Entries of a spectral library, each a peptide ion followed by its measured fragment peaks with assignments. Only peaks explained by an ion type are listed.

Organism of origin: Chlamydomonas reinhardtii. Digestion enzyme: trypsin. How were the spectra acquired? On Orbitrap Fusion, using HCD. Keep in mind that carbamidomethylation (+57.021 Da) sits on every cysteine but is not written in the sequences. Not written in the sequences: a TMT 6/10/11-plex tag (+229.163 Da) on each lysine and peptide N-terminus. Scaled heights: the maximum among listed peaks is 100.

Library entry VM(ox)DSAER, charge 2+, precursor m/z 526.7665
158.093 1 y1-NH3
175.119 7 y1
230.170 2 cleaved tag
287.135 1 y2-NH3
301.244 10 a1
329.238 2 b1
462.231 9 y4
494.767 100 precursor-CH4SO²⁺
591.300 3 b3
614.335 1 b4-CH4SO
660.296 3 y6-CH4SO
685.372 3 b5-CH4SO
749.368 2 b5
814.414 5 b6-CH4SO
878.415 2 b6
Confidence: 98%